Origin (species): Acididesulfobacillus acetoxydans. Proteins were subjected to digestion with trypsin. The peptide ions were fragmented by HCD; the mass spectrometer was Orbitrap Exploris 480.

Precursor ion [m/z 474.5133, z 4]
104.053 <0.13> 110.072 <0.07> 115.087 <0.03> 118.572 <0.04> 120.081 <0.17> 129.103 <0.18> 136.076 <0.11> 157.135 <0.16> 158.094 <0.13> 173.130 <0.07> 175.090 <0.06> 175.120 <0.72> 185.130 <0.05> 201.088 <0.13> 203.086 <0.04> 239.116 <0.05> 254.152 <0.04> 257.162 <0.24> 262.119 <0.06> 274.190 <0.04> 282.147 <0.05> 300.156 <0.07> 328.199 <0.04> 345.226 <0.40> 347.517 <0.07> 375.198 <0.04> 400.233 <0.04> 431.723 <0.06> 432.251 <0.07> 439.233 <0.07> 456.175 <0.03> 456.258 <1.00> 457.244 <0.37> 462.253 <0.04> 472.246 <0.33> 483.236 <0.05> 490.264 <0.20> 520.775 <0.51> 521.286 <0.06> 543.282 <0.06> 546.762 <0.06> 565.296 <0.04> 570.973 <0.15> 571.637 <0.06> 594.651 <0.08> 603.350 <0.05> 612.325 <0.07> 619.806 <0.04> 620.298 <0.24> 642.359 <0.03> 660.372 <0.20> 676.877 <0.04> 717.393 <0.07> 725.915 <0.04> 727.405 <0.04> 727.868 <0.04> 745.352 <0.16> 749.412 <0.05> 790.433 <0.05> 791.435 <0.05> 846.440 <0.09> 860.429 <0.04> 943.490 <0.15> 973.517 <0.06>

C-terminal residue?
R (arginine).

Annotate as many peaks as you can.
y1 (175.12), y3 (375.20), y7 (860.43), y8 (973.52), y10^2+ (612.33), y12^2+ (725.92), y13^2+ (790.43), y14^3+ (570.97), y15^3+ (594.65), b2 (185.13), y1-NH3 (158.09), y12-NH3^2+ (717.39), b7-H2O (791.44), a2 (157.14), M immonium (104.05), H immonium (110.07)

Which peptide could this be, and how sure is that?
LAMEVKHILENNKAER (confidence 99%)

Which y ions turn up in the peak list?
y1, y3, y7, y8, y10, y12, y13, y14 and y15.

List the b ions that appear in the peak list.
b2.

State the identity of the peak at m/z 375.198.
m/z 375.198 corresponds to y3, i.e. the last 3 residues (AER), charge 1+.